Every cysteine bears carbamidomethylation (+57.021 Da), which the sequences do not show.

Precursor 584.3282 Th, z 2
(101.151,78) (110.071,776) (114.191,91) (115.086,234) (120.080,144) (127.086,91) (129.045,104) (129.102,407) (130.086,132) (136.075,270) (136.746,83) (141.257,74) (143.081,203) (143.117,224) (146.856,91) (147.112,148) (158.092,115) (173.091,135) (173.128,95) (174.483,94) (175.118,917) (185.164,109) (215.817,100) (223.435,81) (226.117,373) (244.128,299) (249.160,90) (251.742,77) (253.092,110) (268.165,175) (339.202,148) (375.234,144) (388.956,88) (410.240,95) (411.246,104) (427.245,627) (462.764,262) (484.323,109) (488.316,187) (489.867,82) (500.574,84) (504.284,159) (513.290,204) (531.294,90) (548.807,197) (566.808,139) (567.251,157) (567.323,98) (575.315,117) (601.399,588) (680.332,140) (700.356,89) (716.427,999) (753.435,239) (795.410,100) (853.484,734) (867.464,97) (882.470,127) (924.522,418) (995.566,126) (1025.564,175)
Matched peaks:
  110.071 imm H
  115.086 a2
  143.081 b2
  158.092 y1-NH3
  173.091 int. AT
  175.118 y1
  226.117 b3-H2O
  244.128 b3
  253.092 int. HD
  375.234 y3
  427.245 y7++
  462.764 y8++
  488.316 y4
  504.284 y9-H2O++
  513.290 y9++
  548.807 y10++
  567.251 b6
  575.315 prec-H2O++
  601.399 y5
  680.332 b7
  716.427 y6
  853.484 y7
  924.522 y8
  1025.564 y9
Best hit: AATAHDLLTVR (99%)
PTMs: none
Formula: C50H86N16O16
Precursor error: +0.9 ppm
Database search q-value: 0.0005

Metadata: Recorded for this sample: organism: Homo sapiens; material: ancient dental calculus; protein fraction: insoluble (GuHCl). Proteins were digested with trypsin.